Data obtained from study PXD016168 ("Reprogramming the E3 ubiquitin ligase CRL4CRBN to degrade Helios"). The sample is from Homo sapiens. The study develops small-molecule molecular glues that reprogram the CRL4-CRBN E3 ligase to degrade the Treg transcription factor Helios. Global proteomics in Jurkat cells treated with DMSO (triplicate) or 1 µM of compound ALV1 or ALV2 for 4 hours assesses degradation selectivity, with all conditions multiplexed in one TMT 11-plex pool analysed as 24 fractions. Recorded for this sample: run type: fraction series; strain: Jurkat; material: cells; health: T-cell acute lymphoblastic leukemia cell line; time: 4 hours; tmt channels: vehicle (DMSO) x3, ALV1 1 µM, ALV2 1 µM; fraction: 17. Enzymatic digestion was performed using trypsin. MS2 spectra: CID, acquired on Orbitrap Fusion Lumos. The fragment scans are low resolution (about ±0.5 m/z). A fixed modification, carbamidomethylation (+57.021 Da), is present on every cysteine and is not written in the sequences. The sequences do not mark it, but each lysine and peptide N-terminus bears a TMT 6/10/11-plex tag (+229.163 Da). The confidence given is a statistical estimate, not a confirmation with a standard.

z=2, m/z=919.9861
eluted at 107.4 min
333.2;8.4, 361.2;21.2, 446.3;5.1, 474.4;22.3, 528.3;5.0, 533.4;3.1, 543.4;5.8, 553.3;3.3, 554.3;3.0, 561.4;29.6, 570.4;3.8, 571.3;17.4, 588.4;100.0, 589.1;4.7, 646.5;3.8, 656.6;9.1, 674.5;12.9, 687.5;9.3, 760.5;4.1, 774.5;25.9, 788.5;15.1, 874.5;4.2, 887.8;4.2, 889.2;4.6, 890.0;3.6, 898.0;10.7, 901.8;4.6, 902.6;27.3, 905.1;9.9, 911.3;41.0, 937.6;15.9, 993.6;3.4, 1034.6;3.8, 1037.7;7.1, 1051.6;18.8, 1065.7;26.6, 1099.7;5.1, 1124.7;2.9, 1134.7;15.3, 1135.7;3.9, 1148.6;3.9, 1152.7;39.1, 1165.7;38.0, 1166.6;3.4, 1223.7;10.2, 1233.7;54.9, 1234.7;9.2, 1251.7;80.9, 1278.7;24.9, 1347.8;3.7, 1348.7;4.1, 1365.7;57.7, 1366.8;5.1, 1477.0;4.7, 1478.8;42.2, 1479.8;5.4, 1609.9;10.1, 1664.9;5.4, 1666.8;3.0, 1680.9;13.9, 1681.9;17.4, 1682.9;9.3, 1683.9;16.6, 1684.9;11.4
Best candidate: MLSLNNYSVPQSTR
How sure: near certain, 99%
Other contenders: none in contention
Modifications: only the fixed ones
Elemental formula: C76[13C]4H132N21[15N]O25S
Theoretical neutral mass: 1837.9559 Da
Error: +0.9 ppm
Intensity explained: 85%
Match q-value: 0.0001
Species: Homo sapiens
Neutral mass: 1837.958 Da
Order not shown by the fragments: P10-Q11, S12-T13
Peak identities:
* 333.2 = a1+
* 361.2 = b1+
* 446.3 = a2+
* 474.4 = b2+
* 533.4 = a3+
* 543.4 = b3-H2O+
* 561.4 = b3+
* 570.4 = y5-H2O+
* 571.3 = y5-NH3+
* 588.4 = y5+
* 646.5 = a4+
* 656.6 = b4-H2O+
* 674.5 = b4+
* 687.5 = y6+
* 760.5 = a5+
* 774.5 = y7+
* 788.5 = b5+
* 874.5 = a6+
* 902.6 = b6+
* 911.3 = precursor-H2O++
* 937.6 = y8+
* 1034.6 = y9-NH3+
* 1037.7 = a7+
* 1051.6 = y9+
* 1065.7 = b7+
* 1124.7 = a8+
* 1134.7 = b8-H2O+
* 1148.6 = y10-NH3+
* 1152.7 = b8+
* 1165.7 = y10+
* 1166.6 = y10+ isotope
* 1223.7 = a9+
* 1233.7 = b9-H2O+
* 1234.7 = b9-H2O+ isotope
* 1251.7 = b9+
* 1278.7 = y11+
* 1347.8 = y12-H2O+
* 1365.7 = y12+
* 1366.8 = y12+ isotope
* 1477.0 = b11+
* 1478.8 = y13+
* 1479.8 = y13+ isotope
* 1664.9 = b13+